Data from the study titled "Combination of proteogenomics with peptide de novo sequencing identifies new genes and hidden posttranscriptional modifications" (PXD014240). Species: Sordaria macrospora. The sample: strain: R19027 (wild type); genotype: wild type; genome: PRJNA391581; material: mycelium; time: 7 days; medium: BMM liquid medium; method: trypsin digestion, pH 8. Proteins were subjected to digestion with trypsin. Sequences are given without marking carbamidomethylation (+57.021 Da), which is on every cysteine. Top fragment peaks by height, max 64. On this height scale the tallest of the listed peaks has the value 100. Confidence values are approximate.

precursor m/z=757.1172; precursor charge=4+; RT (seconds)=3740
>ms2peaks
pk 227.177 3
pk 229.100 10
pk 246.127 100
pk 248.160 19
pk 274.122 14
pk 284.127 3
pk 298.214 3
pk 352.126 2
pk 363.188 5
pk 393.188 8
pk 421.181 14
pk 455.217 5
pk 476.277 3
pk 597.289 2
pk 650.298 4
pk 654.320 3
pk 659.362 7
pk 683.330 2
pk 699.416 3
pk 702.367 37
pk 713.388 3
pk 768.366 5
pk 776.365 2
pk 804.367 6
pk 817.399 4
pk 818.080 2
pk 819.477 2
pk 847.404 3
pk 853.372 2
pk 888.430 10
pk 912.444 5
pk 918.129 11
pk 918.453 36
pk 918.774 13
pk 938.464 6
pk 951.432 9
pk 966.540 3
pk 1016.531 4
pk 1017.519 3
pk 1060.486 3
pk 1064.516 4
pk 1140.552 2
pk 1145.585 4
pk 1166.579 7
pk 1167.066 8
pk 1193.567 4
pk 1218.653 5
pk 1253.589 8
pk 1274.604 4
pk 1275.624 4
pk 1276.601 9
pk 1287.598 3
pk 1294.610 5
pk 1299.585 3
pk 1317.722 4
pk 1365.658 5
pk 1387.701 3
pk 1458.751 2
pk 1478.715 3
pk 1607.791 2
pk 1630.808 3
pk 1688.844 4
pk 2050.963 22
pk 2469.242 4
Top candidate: CLPADHPSQAFLETALEEKADPEIDTK (almost certain, 98%)
PTMs: only the fixed ones
Monoisotopic mass: 3024.4386 Da
Matched intensity: 52%
Cleavages seen: 15 of 26
From protein: Amidase domain-containing protein (SMACR_07005, A0A8S8ZT19)
Location: 460-486
Protein's organism: Sordaria macrospora
Labelled peaks:
* 248.160 = y2
* 363.188 = y3
* 476.277 = y4
* 702.367 = y6
* 817.399 = y7
* 888.430 = y8
* 1016.531 = y9
* 1145.585 = y10
* 1274.604 = y11
* 1387.701 = y12
* 1458.751 = y13
* 1688.844 = y15
* 1166.579 = y21++
* 2469.242 = y22
* 918.129 = y25+++
* 274.122 = b2
* 246.127 = a2
* 284.127 = PAD internal
* 421.181 = PADH internal
* 455.217 = DPEI internal